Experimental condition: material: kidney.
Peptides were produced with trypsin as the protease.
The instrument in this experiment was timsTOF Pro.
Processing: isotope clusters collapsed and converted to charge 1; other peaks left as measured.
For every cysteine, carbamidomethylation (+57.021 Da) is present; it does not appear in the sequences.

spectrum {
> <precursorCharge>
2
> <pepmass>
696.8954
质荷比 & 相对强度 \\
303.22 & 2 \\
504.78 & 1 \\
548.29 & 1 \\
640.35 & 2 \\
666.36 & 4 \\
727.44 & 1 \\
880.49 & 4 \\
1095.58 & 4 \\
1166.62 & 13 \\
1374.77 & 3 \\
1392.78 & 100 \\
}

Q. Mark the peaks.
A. 303.22 = y2 +KR, 666.36 = y5 +FTD, 880.49 = y6 +K[+86.0368], 504.78 = y7^2+ +Q, 1095.58 = y8 +S, 548.29 = y8^2+, 1166.62 = y9 +A, 640.35 = y10^2+ +I, 727.44 = b6, 1392.78 = precursor

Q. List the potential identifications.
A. LIASQK[+86.0368]FTDKR 90%